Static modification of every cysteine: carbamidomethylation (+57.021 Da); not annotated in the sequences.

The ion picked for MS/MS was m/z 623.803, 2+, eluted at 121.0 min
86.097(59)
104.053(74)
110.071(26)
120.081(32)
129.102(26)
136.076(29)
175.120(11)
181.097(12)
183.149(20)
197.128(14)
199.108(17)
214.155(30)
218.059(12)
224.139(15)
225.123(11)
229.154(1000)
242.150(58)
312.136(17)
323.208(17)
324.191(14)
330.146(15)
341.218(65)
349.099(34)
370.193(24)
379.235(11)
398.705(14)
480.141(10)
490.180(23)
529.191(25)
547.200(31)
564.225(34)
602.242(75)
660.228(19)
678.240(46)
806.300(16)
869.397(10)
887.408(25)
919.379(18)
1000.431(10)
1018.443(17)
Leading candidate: QLVPTMCGMPL - 70%
Precursor neutral mass: 1245.591 Da
Peak assignments: immonium L/I 86.097; immonium M 104.053; internal-PT-H2O 181.097; internal-VP 197.128; internal-PT 199.108; a2 214.155; internal-CG 218.059; b2-H2O 224.139; b2-NH3 225.123; y2 229.154; b2 242.150; internal-PTM-H2O 312.136; b3-H2O 323.208; b3-NH3 324.191; internal-PTM 330.146; b3 341.218; internal-MCG 349.099; internal-MCGM 480.141; internal-PTMC 490.180; internal-PTMCG 547.200; internal-PTMCGM 678.240; b8-H2O 869.397; b8 887.408; b9-H2O 1000.431; b9 1018.443

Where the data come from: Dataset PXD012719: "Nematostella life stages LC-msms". The analysed material came from Nematostella vectensis. Proteins were subjected to digestion with trypsin. Fragmentation: HCD; instrument: Q Exactive.